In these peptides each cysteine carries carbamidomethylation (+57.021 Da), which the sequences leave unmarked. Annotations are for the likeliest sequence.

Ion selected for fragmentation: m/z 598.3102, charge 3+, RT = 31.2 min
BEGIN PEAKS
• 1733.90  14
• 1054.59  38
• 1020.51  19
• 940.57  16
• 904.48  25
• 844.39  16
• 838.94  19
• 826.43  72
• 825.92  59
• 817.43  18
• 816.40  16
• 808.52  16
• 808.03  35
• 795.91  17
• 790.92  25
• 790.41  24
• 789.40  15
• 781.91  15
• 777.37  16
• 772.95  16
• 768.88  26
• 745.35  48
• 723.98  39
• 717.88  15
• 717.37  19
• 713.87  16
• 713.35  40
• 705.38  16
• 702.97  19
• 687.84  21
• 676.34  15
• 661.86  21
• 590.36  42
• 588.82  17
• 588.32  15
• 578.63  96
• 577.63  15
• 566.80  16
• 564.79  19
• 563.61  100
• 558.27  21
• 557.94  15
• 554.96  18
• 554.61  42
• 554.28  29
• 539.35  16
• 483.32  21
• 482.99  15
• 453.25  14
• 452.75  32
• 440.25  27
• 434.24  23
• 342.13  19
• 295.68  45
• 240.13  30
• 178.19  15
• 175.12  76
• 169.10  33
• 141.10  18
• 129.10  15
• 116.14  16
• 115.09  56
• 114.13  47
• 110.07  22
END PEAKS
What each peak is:
| m/z | ion |
|---|---|
| 175.12 | y1 +R |
| 434.24 | y4 +AST |
| 590.36 | y5 +K[Dimethyl] |
| 295.68 | y5(2+) |
| 705.38 | y6 +D |
| 904.48 | y8 +QA |
| 452.75 | y8(2+) |
| 588.32 | y10(2+) +K[Dimethyl]D |
| 661.86 | y11(2+) +F |
| 790.41 | y13(2+) +EQ |
| 825.92 | y14(2+) +A |
| 717.37 | y12-NH3(2+) |
| 115.09 | a1 |
| 588.82 | y10(2+) isotope |
| 790.92 | y13(2+) isotope |
| 826.43 | y14(2+) isotope |
First choice: [Dimethyl]-NAEQFK[Dimethyl]DQADK[Dimethyl]ASTR
Reliability: good, 90%
Other possibilities: n/a
PTMs: dimethylation on the N-terminus, dimethylation on K6 and dimethylation on K11 | Molecular formula: C76H125N23O27 | Intensity explained: 32% | Protein match: Myosin-9 (Myh9, Q8VDD5) | Protein positions: 1857-1871 | Measured neutral mass: 1791.909 Da

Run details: The origin of the sample is Mus musculus. The study asks which neuronal proteins are proteolytically processed during glutamate-induced excitotoxicity, using N-terminomics (TAILS) on cultured mouse cortical neurons. Untreated neurons and neurons treated with 100 µM glutamate, with or without 20 µM calpeptin, for 30 or 240 min were differentially dimethyl-labelled and combined 1:1, in three biological replicates. These runs appear to be fractions of a calpeptin plus glutamate, 240 min, replicate 3 mix. Recorded for this sample: strain: C57BL/6; material: primary cortical neurons (embryonic, 7 days in vitro); medium: neurobasal medium with B27; extract: N-terminal peptide enrichment (TAILS); fraction: fraction 2. Protease for the digest: trypsin. The fragmentation method was HCD, and the measurements were made on LTQ Orbitrap.